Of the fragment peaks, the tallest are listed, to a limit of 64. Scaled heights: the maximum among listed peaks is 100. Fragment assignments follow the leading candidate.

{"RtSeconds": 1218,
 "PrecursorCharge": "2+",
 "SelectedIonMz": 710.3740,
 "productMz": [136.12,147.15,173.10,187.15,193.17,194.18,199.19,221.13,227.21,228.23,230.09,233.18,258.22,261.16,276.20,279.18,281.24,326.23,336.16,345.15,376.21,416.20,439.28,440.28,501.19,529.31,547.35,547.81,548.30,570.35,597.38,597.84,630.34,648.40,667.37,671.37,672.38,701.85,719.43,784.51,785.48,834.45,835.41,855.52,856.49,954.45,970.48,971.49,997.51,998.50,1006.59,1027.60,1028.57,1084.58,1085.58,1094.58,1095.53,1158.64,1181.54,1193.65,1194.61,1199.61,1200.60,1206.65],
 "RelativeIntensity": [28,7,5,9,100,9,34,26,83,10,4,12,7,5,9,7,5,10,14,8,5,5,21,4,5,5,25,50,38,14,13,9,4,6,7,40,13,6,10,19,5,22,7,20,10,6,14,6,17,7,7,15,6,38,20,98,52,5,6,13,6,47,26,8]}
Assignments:
y1 +K 147.15
y2 +E 276.20
y5 +PSS 547.35
y6 +T 648.40
y7 +A 719.43
y8 +D 834.45
y9 +Y 997.51
y10 +P 1094.58
y10^2+ 547.81
y11 +V 1193.65
y11^2+ 597.38
b2 +IL 227.21
b3 +V 326.23
b9 970.48
y2-H2O 258.22
y3-H2O 345.15
y5-H2O 529.31
y6-H2O 630.34
b8-H2O 855.52
a2 199.19
imm. Y 136.12
y8 isotope 835.41
b8-H2O isotope 856.49
b9 isotope 971.49
y9 isotope 998.50
y10 isotope 1095.53
y11 isotope 1194.61
Leading candidate: ILVPYDATPSSEK
Match confidence: firm, 99%
Formula: C64H102N14O22; Calculated mass: 1418.7293 Da; Bond coverage: 10 of 12; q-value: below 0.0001; Protein match: UspA domain protein (Nmar_1334, A9A2J1); Protein positions: 10-22; Observed mass: 1418.733 Da

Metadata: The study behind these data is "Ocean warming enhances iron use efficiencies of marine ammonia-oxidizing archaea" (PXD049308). Source species: Nitrosopumilus maritimus SCM1. Experimental condition: strain: SCM1; material: whole cells; medium: trace metal clean medium with 1 mM ammonia. Proteolysis: trypsin. Analysis was carried out on Orbitrap Fusion. Fragment m/z values are accurate only to about 0.5.